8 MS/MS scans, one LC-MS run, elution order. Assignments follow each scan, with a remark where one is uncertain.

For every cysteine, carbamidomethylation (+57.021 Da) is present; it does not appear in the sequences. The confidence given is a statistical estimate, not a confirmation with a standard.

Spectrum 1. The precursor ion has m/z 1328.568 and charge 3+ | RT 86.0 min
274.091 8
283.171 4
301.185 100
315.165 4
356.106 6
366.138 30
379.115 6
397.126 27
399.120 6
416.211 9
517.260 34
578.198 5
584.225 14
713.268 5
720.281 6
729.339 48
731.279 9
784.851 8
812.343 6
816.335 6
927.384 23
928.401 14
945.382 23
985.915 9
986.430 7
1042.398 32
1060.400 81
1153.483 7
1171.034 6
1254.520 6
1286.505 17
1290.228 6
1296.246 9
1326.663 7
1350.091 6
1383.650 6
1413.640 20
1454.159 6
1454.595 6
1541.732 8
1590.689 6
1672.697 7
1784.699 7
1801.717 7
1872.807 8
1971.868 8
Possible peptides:
* EDEKGGDVDDPENQNS[+79.9663]ALVDTDASGGLTKESPDTN[+0.9840]GPK via the M+1 peak: strong, 90%
Matched peaks:
274.091 8 unassigned
283.171 4 unassigned
301.185 100 y3
315.165 4 internal EKG
356.106 6 b3-H2O
366.138 30 unassigned
379.115 6 unassigned
397.126 27 unassigned
399.120 6 unassigned
416.211 9 y4
517.260 34 y5
578.198 5 unassigned
584.225 14 unassigned
713.268 5 b7-H2O
720.281 6 unassigned
729.339 48 y7
731.279 9 b7
784.851 8 unassigned
812.343 6 b8-H2O
816.335 6 unassigned
927.384 23 b9-H2O
928.401 14 y9-NH3
945.382 23 b9
985.915 9 unassigned
986.430 7 unassigned
1042.398 32 b10-H2O
1060.400 81 b10
1153.483 7 unassigned
1171.034 6 y23 2+
1254.520 6 unassigned
1286.505 17 b12
1290.228 6 unassigned
1296.246 9 unassigned
1326.663 7 y13-H2O
1350.091 6 unassigned
1383.650 6 y14-H2O
1413.640 20 y27 2+
1454.159 6 unassigned
1454.595 6 unassigned
1541.732 8 y16-H2O
1590.689 6 unassigned
1672.697 7 unassigned
1784.699 7 unassigned
1801.717 7 unassigned
1872.807 8 unassigned
1971.868 8 unassigned

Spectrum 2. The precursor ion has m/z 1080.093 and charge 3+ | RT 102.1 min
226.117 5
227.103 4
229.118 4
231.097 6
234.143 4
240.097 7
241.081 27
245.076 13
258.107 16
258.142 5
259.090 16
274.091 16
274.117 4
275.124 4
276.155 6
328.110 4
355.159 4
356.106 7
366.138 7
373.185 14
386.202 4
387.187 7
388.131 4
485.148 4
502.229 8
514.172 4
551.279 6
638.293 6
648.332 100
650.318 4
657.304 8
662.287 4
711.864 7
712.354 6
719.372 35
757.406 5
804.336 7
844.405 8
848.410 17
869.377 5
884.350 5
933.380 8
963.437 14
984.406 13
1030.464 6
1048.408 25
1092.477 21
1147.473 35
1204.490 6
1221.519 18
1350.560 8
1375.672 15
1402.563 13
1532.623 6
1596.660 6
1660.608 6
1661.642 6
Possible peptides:
* QREM[+15.9949]LMEDVGS[+79.9663]EEEQEEEDEAPFQEK via the M+1 peak: weak, 60%
* QREMLM[+15.9949]EDVGS[+79.9663]EEEQEEEDEAPFQEK via the M+1 peak: very weak, 25%
These differ only in where the modification sits.
Matched peaks (top candidate):
226.117 5 unassigned
227.103 4 unassigned
229.118 4 unassigned
231.097 6 internal EE-CO
234.143 4 unassigned
240.097 7 internal EQ-H2O
241.081 27 internal EE-H2O
245.076 13 internal ED
258.107 16 internal EQ
258.142 5 y2-H2O
259.090 16 internal EE
274.091 16 unassigned
274.117 4 unassigned
275.124 4 unassigned
276.155 6 y2
328.110 4 unassigned
355.159 4 unassigned
356.106 7 unassigned
366.138 7 unassigned
373.185 14 internal PFQ
386.202 4 y3-H2O
387.187 7 y3-NH3
388.131 4 internal EEE
485.148 4 unassigned
502.229 8 internal PFQE
514.172 4 unassigned
551.279 6 y4
638.293 6 unassigned
648.332 100 y5
650.318 4 unassigned
657.304 8 b5-NH3
662.287 4 unassigned
711.864 7 unassigned
712.354 6 unassigned
719.372 35 y6
757.406 5 unassigned
804.336 7 y13 2+
844.405 8 unassigned
848.410 17 y7
869.377 5 unassigned
884.350 5 unassigned
933.380 8 y15 2+
963.437 14 y8
984.406 13 unassigned
1030.464 6 unassigned
1048.408 25 unassigned
1092.477 21 y9
1147.473 35 unassigned
1204.490 6 y10-NH3
1221.519 18 y10
1350.560 8 y11
1375.672 15 unassigned
1402.563 13 unassigned
1532.623 6 b13-H3PO4
1596.660 6 unassigned
1660.608 6 unassigned
1661.642 6 unassigned

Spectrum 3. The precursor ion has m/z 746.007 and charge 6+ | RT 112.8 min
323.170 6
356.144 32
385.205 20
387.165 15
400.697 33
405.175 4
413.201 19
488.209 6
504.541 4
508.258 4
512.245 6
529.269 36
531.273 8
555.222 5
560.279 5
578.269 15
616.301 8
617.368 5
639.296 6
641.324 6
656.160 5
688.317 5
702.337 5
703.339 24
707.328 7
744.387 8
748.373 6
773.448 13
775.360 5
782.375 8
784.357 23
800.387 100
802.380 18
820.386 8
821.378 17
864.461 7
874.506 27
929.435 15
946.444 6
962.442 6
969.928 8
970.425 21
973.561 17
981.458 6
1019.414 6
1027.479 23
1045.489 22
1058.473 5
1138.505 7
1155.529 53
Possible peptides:
* EFQTGKEPQPS[+79.9663]PPAQETGYSTLAQSYPSDLPEEPSSPQER via the M+1 peak: moderate, 70%
Matched peaks:
323.170 6 internal PQP
356.144 32 internal PEE
385.205 20 unassigned
387.165 15 b3-H2O
400.697 33 y7 2+
405.175 4 b3
413.201 19 internal PSDL
488.209 6 b4-H2O
504.541 4 unassigned
508.258 4 unassigned
512.245 6 y4-NH3
529.269 36 y4
531.273 8 unassigned
555.222 5 unassigned
560.279 5 unassigned
578.269 15 y10 2+
616.301 8 y5
617.368 5 unassigned
639.296 6 internal PSDLPE
641.324 6 unassigned
656.160 5 unassigned
688.317 5 unassigned
702.337 5 unassigned
703.339 24 y6
707.328 7 unassigned
744.387 8 unassigned
748.373 6 unassigned
773.448 13 unassigned
775.360 5 y14-H2O 2+
782.375 8 y7-H2O
784.357 23 y14 2+
800.387 100 y7
802.380 18 b7-H2O
820.386 8 b7
821.378 17 unassigned
864.461 7 unassigned
874.506 27 unassigned
929.435 15 y8
946.444 6 b18-H3PO4 2+
962.442 6 unassigned
969.928 8 unassigned
970.425 21 unassigned
973.561 17 unassigned
981.458 6 unassigned
1019.414 6 unassigned
1027.479 23 b9-H2O
1045.489 22 b9
1058.473 5 y9
1138.505 7 y10-NH3
1155.529 53 y10

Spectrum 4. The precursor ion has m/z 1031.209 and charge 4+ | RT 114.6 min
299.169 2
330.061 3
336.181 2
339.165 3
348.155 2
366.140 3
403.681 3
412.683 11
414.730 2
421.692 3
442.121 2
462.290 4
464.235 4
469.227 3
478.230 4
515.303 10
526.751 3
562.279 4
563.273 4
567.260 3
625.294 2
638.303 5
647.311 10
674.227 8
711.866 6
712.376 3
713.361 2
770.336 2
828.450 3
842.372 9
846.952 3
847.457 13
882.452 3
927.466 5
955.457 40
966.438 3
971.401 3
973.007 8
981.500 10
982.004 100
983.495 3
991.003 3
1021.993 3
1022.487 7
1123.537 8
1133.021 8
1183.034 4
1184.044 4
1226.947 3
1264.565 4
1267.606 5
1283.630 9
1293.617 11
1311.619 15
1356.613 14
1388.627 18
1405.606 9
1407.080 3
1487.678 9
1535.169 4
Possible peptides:
* SRGEHSSTLPASTPSYTSGTSPTSLSSLEEDSDSS[+79.9663]PSRR via the M+1 peak: moderate, 65%
* SRGEHSSTLPASTPSYTSGTSPTSLSSLEEDSDS[+79.9663]SPSRR via the M+1 peak: very weak, 15%
These differ only in where the modification sits.
Matched peaks (top candidate):
299.169 2 unassigned
330.061 3 unassigned
336.181 2 y6-H3PO4 2+
339.165 3 unassigned
348.155 2 internal PSY
366.140 3 unassigned
403.681 3 unassigned
412.683 11 b8-H2O 2+
414.730 2 unassigned
421.692 3 b8 2+
442.121 2 unassigned
462.290 4 unassigned
464.235 4 unassigned
469.227 3 b9-H2O 2+
478.230 4 b9 2+
515.303 10 y4
526.751 3 b10 2+
562.279 4 b11 2+
563.273 4 unassigned
567.260 3 b5
625.294 2 unassigned
638.303 5 unassigned
647.311 10 b13-H2O 2+
674.227 8 unassigned
711.866 6 unassigned
712.376 3 unassigned
713.361 2 unassigned
770.336 2 unassigned
828.450 3 unassigned
842.372 9 b8
846.952 3 unassigned
847.457 13 unassigned
882.452 3 unassigned
927.466 5 a9
955.457 40 b9
966.438 3 y18-H3PO4 2+
971.401 3 y8
973.007 8 unassigned
981.500 10 unassigned
982.004 100 unassigned
983.495 3 unassigned
991.003 3 unassigned
1021.993 3 unassigned
1022.487 7 unassigned
1123.537 8 b11
1133.021 8 unassigned
1183.034 4 y23-H3PO4 2+
1184.044 4 unassigned
1226.947 3 unassigned
1264.565 4 y24-H3PO4 2+
1267.606 5 unassigned
1283.630 9 a13
1293.617 11 b13-H2O
1311.619 15 b13
1356.613 14 y26-H3PO4 2+
1388.627 18 unassigned
1405.606 9 y26 2+
1407.080 3 unassigned
1487.678 9 unassigned
1535.169 4 y29 2+

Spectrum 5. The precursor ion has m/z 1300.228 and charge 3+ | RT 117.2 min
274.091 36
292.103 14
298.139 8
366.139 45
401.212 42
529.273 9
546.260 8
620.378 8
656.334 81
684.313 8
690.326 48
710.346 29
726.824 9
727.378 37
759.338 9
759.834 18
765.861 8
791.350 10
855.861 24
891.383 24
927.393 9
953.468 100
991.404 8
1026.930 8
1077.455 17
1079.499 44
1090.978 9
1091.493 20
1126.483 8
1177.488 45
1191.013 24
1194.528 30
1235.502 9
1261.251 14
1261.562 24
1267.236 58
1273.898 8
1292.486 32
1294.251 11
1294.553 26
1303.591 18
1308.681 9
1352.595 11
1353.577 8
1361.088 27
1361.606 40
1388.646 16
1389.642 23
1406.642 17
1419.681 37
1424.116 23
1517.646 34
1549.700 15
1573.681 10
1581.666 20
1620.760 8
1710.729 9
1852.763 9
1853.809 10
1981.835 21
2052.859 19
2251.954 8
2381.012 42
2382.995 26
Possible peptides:
* RPSPHDEEEFEVEEAAEAQAEPKDGS[+79.9663]PEAPASPER via the M+1 peak: very strong, 99%
Matched peaks:
274.091 36 unassigned
292.103 14 unassigned
298.139 8 internal AEP
366.139 45 unassigned
401.212 42 y3
529.273 9 unassigned
546.260 8 unassigned
620.378 8 unassigned
656.334 81 y6
684.313 8 unassigned
690.326 48 b6
710.346 29 y7-NH3
726.824 9 b12 2+
727.378 37 y7
759.338 9 y14 2+
759.834 18 y14 2+ isotope
765.861 8 unassigned
791.350 10 b13 2+
855.861 24 b14 2+
891.383 24 b15 2+
927.393 9 unassigned
953.468 100 y9
991.404 8 unassigned
1026.930 8 b18 2+
1077.455 17 b9
1079.499 44 y11-H3PO4
1090.978 9 b19 2+
1091.493 20 unassigned
1126.483 8 b20 2+
1177.488 45 y11
1191.013 24 b21 2+
1194.528 30 y12-H3PO4
1235.502 9 unassigned
1261.251 14 unassigned
1261.562 24 unassigned
1267.236 58 p-H3PO4 3+
1273.898 8 unassigned
1292.486 32 unassigned
1294.251 11 unassigned
1294.553 26 unassigned
1303.591 18 b23 2+
1308.681 9 unassigned
1352.595 11 b24-NH3 2+
1353.577 8 b11
1361.088 27 b24 2+
1361.606 40 unassigned
1388.646 16 unassigned
1389.642 23 unassigned
1406.642 17 unassigned
1419.681 37 y14-H3PO4
1424.116 23 b26-H3PO4 2+
1517.646 34 y14
1549.700 15 unassigned
1573.681 10 unassigned
1581.666 20 b13
1620.760 8 unassigned
1710.729 9 b14
1852.763 9 b16
1853.809 10 unassigned
1981.835 21 b17
2052.859 19 b18
2251.954 8 b20
2381.012 42 b21
2382.995 26 unassigned

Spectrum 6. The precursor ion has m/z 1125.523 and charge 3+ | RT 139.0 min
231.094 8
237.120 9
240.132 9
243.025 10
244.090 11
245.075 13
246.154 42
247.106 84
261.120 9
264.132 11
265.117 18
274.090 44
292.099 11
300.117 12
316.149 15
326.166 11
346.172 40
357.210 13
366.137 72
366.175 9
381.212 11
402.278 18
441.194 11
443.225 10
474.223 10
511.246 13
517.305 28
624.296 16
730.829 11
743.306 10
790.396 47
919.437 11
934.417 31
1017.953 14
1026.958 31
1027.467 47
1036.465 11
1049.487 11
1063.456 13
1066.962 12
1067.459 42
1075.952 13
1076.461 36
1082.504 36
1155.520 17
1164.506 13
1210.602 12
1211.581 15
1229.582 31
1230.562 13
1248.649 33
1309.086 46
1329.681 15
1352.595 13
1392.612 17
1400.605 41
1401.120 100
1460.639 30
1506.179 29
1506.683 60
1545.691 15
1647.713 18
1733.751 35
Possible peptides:
* YTVPLPSPVQDSEN[+0.9840]LSGESGSFYEGTDDKVR: weak, 55%
* YTVPLPSPVQ[+0.9840]DSENLSGESGSFYEGTDDKVR: very weak, 30%
These differ only in where the modification sits.
Matched peaks (top candidate):
231.094 8 unassigned
237.120 9 a2
240.132 9 unassigned
243.025 10 unassigned
244.090 11 internal QD
245.075 13 internal EN[+0.9840]
246.154 42 unassigned
247.106 84 b2-H2O
261.120 9 unassigned
264.132 11 unassigned
265.117 18 b2
274.090 44 unassigned
292.099 11 unassigned
300.117 12 unassigned
316.149 15 internal N[+0.9840]LS
326.166 11 unassigned
346.172 40 b3-H2O
357.210 13 unassigned
366.137 72 unassigned
366.175 9 unassigned
381.212 11 internal PSPV
402.278 18 y3
441.194 11 unassigned
443.225 10 b4-H2O
474.223 10 unassigned
511.246 13 unassigned
517.305 28 y4
624.296 16 internal PSPVQD
730.829 11 y13 2+
743.306 10 unassigned
790.396 47 y7
919.437 11 y8
934.417 31 unassigned
1017.953 14 unassigned
1026.958 31 unassigned
1027.467 47 unassigned
1036.465 11 unassigned
1049.487 11 unassigned
1063.456 13 unassigned
1066.962 12 unassigned
1067.459 42 unassigned
1075.952 13 unassigned
1076.461 36 unassigned
1082.504 36 y9
1155.520 17 unassigned
1164.506 13 unassigned
1210.602 12 unassigned
1211.581 15 y10-H2O
1229.582 31 y10
1230.562 13 unassigned
1248.649 33 unassigned
1309.086 46 y24 2+
1329.681 15 unassigned
1352.595 13 y25 2+
1392.612 17 y26-NH3 2+
1400.605 41 unassigned
1401.120 100 y26 2+
1460.639 30 y13
1506.179 29 y28 2+
1506.683 60 y28 2+ isotope
1545.691 15 unassigned
1647.713 18 unassigned
1733.751 35 y16

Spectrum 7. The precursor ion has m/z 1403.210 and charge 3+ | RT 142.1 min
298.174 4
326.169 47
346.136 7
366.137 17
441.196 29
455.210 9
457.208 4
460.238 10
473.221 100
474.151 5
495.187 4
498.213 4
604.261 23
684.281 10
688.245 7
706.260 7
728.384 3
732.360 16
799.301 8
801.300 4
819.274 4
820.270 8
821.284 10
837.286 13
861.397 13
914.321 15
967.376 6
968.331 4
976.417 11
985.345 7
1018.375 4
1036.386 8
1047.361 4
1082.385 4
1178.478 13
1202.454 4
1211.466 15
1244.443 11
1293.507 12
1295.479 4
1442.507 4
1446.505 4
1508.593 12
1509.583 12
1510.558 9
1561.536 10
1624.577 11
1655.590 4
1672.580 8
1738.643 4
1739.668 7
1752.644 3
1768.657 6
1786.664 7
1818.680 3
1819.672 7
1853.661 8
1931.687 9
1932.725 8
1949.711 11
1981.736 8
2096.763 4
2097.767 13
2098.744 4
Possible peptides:
* FSEMMNNMGGDEDVDLPEVDGADDDSQDSDDEKMPDLE via the M+1 peak: strong, 90%
Matched peaks:
298.174 4 unassigned
326.169 47 internal DLP
346.136 7 b3-H2O
366.137 17 unassigned
441.196 29 internal PEVD
455.210 9 y4-H2O
457.208 4 internal MPDL
460.238 10 unassigned
473.221 100 y4
474.151 5 unassigned
495.187 4 b4
498.213 4 internal PEVDG
604.261 23 y5
684.281 10 unassigned
688.245 7 unassigned
706.260 7 unassigned
728.384 3 unassigned
732.360 16 y6
799.301 8 unassigned
801.300 4 unassigned
819.274 4 unassigned
820.270 8 unassigned
821.284 10 unassigned
837.286 13 b7-NH3
861.397 13 y7
914.321 15 unassigned
967.376 6 unassigned
968.331 4 b8-NH3
976.417 11 y8
985.345 7 b8
1018.375 4 unassigned
1036.386 8 unassigned
1047.361 4 unassigned
1082.385 4 unassigned
1178.478 13 y10
1202.454 4 y22-H2O 2+
1211.466 15 y22 2+
1244.443 11 unassigned
1293.507 12 y11
1295.479 4 unassigned
1442.507 4 unassigned
1446.505 4 unassigned
1508.593 12 y13
1509.583 12 unassigned
1510.558 9 unassigned
1561.536 10 unassigned
1624.577 11 unassigned
1655.590 4 unassigned
1672.580 8 b15
1738.643 4 y15
1739.668 7 unassigned
1752.644 3 unassigned
1768.657 6 b16-NH3
1786.664 7 unassigned
1818.680 3 unassigned
1819.672 7 unassigned
1853.661 8 y16
1931.687 9 unassigned
1932.725 8 unassigned
1949.711 11 unassigned
1981.736 8 y18
2096.763 4 y19
2097.767 13 y19 isotope
2098.744 4 unassigned

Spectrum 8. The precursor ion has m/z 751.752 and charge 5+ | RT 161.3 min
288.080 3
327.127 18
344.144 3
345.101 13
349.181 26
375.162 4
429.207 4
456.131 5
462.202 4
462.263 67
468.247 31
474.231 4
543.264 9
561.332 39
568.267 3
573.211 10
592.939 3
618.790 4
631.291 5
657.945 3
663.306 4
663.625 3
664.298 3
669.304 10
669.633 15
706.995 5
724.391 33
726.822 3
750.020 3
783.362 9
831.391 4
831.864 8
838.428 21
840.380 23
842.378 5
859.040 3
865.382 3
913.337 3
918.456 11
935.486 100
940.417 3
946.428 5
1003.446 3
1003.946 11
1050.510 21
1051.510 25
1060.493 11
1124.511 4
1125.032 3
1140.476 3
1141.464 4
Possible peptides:
* HGGYKPSDEHKTDLNPDN[+0.9840]LQGGDDLDPNYVLSSR: weak, 60%
* HGGYKPSDEHKTDLNPDNLQGGDDLDPNYVLSSR via the M+1 peak: very weak, 20%
* HGGYKPSDEHKTDLNPDNLQ[+0.9840]GGDDLDPNYVLSSR: very weak, 15%
Matched peaks (top candidate):
288.080 3 internal GDD
327.127 18 internal NPD
344.144 3 internal DN[+0.9840]L
345.101 13 internal GGDD
349.181 26 y3
375.162 4 internal PNY
429.207 4 unassigned
456.131 5 unassigned
462.202 4 unassigned
462.263 67 y4
468.247 31 y8 2+
474.231 4 internal PNYV
543.264 9 b5
561.332 39 y5
568.267 3 unassigned
573.211 10 unassigned
592.939 3 b16 3+
618.790 4 b11 2+
631.291 5 b17 3+
657.945 3 unassigned
663.306 4 unassigned
663.625 3 unassigned
664.298 3 unassigned
669.304 10 b12 2+
669.633 15 b18 3+
706.995 5 unassigned
724.391 33 y6
726.822 3 b13 2+
750.020 3 b20 3+
783.362 9 b14 2+
831.391 4 b15-H2O 2+
831.864 8 b15-NH3 2+
838.428 21 y7
840.380 23 b15 2+
842.378 5 b8
859.040 3 unassigned
865.382 3 unassigned
913.337 3 unassigned
918.456 11 y8-NH3
935.486 100 y8
940.417 3 unassigned
946.428 5 b17 2+
1003.446 3 unassigned
1003.946 11 b18 2+
1050.510 21 y9
1051.510 25 y9 isotope
1060.493 11 b19 2+
1124.511 4 b20 2+
1125.032 3 unassigned
1140.476 3 unassigned
1141.464 4 unassigned

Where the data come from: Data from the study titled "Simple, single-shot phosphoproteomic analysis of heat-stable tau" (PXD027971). The study's record names Macaca mulatta and Rattus norvegicus. Recorded for this sample: material: dorsolateral prefrontal cortex; time: 19.5 years of age; age group: aged, low tau phosphorylation; extract: heat-stable fraction, TiO2 phosphopeptide enrichment. Digested with trypsin. What were the spectra measured on? Q Exactive.